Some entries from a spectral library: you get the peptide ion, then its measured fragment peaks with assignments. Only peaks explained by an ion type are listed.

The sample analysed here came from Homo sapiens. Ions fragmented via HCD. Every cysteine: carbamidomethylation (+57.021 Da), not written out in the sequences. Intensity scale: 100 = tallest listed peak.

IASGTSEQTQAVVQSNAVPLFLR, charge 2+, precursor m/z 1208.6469
120.081	1	imm F
175.119	10	y1
230.114	1	internal QT
288.203	5	y2
317.146	1	internal ASGT
345.141	3	internal SEQ
412.219	3	b5-H2O
435.272	8	y3
446.189	1	internal TSEQ
628.294	3	b7-H2O
628.382	2	y5-NH3
645.408	100	y5
646.309	1	b7
744.476	9	y6
756.352	3	b8-H2O
774.360	5	b8
815.514	6	y7
857.406	5	b9-H2O
875.409	3	b9
929.559	7	y8
985.457	3	b10-H2O
1003.467	5	b10
1016.589	17	y9
1056.499	4	b11-H2O
1057.488	3	b11-NH3
1074.500	5	b11
1127.623	3	y10-NH3
1144.648	25	y10
1155.568	4	b12-H2O
1173.579	5	b12
1243.718	36	y11
1272.640	3	b13
1342.787	18	y12
1413.823	16	y13
1541.881	10	y14
1642.936	10	y15
1753.964	1	y16-NH3
1770.994	5	y16
1900.036	1	y17
Certainty: confident, 99%

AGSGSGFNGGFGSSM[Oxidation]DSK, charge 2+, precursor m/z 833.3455
120.081	20	imm F
129.103	8	y1-H2O
145.061	8	internal GS
147.113	8	y1
198.087	8	b3-H2O
216.099	8	b3
234.145	45	y2
255.108	13	b4-H2O
289.115	5	internal GSGS
342.141	19	b5-H2O
349.173	19	y3
360.151	5	b5
399.163	24	b6-H2O
496.207	16	y4
519.241	16	y5-CH4SO
536.250	14	a7
546.231	31	b7-H2O
564.241	11	b7
583.238	32	y5
606.272	5	y6-CH4SO
660.271	10	b8-H2O
663.293	26	y7-CH4SO
670.272	29	y6
678.285	12	b8
709.279	9	y7-H2O
727.293	90	y7
760.308	5	y16-H2O 2+
775.308	8	b10-NH3
801.342	8	precursor-CH4SO 2+
810.361	14	y8-CH4SO
824.334	14	precursor-H2O 2+
824.840	19	precursor-NH3 2+
867.387	19	y9-CH4SO
874.361	34	y8
924.405	40	y10-CH4SO
931.383	45	y9
988.404	100	y10
1038.449	39	y11-CH4SO
1085.432	16	y11-NH3
1102.445	71	y11
1185.511	13	y12-CH4SO
1242.544	17	y13-CH4SO
1249.507	19	y12
1289.517	4	y13-NH3
1306.540	38	y13
1393.561	12	y14
Certainty: confident, 99%

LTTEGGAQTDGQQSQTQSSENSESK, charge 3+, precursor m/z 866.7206
101.072	51	imm Q
129.067	9	internal GA
129.103	9	y1-H2O
130.086	10	y1-NH3
147.113	12	y1
186.088	14	internal GQ
187.145	13	a2
197.129	11	b2-H2O
198.087	9	internal QS-H2O
203.104	9	internal TT
215.141	35	b2
216.099	28	internal QS
230.115	26	internal QT
231.099	12	internal TE
234.146	34	y2
298.179	29	b3-H2O
301.115	12	internal DGQ
402.163	11	internal QTDG
445.232	10	b4
450.224	30	y4
559.274	9	b6
564.267	36	y5
603.769	12	y11-H2O 2+
612.306	13	b7-H2O
630.303	10	b7
693.307	12	y6
711.306	12	y13-H2O 2+
720.318	12	y13 2+
740.363	47	b8-H2O
758.370	29	b8
780.333	73	y7
842.406	11	b9-NH3
912.391	10	y17-NH3 2+
978.409	32	y9-NH3
995.433	73	y9
1096.476	100	y10
1141.513	15	b12-H2O
1159.505	11	b12
1224.542	10	y11
1225.552	13	y11 isotope
1311.559	51	y12
Certainty: confident, 99%

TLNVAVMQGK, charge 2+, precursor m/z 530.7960
129.103	6	y1-H2O
130.087	2	y1-NH3
143.119	7	internal VA-CO
147.113	2	y1
171.113	2	internal VA
186.125	18	y2-H2O
187.145	100	a2
200.140	2	internal LN-CO
204.135	10	y2
214.120	9	internal NV
215.140	23	b2
228.135	5	internal LN
260.108	8	internal MQ
270.182	2	internal VAV
285.157	8	internal NVA
302.156	2	internal AVM
311.174	2	b3-H2O
314.184	9	y3-H2O
315.167	11	y3-NH3
329.184	16	b3
332.195	11	y3
359.177	2	internal VMQ
384.226	5	internal NVAV
400.258	2	a4
428.253	3	b4
463.236	26	y4
481.281	2	b5-H2O
562.305	17	y5
633.342	48	y6
732.411	14	y7
829.427	6	y8-NH3
846.454	34	y8
Certainty: confident, 99%

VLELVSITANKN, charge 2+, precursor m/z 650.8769
102.056	8	imm E
133.061	7	y1
185.165	100	a2
197.129	8	internal IT-H2O
201.124	15	internal SI
213.160	87	b2
215.140	28	internal IT
243.134	36	internal LE
243.146	14	y2-H2O
261.156	18	y2
324.192	7	b3-H2O
342.203	75	b3
356.219	17	internal LEL
375.199	19	y3
415.230	7	internal TANK
427.292	9	a4
446.237	16	y4
455.287	27	b4
530.258	9	y5-NH3
547.285	33	y5
660.369	11	y6
730.373	11	y7-NH3
747.401	56	y7
846.469	31	y8
959.553	18	y9
1071.573	7	y10-NH3
1088.597	24	y10
Certainty: confident, 99%

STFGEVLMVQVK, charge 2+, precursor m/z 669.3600
120.081	100	imm F
129.102	26	y1-H2O
130.086	9	y1-NH3
147.113	19	y1
161.091	13	a2
189.086	12	b2
246.180	11	y2
327.201	17	internal VQV
334.137	17	internal FGE
374.239	18	y3
473.309	26	y4
604.346	22	y5
717.429	62	y6
816.502	27	y7
1002.571	89	y9
Certainty: confident, 99%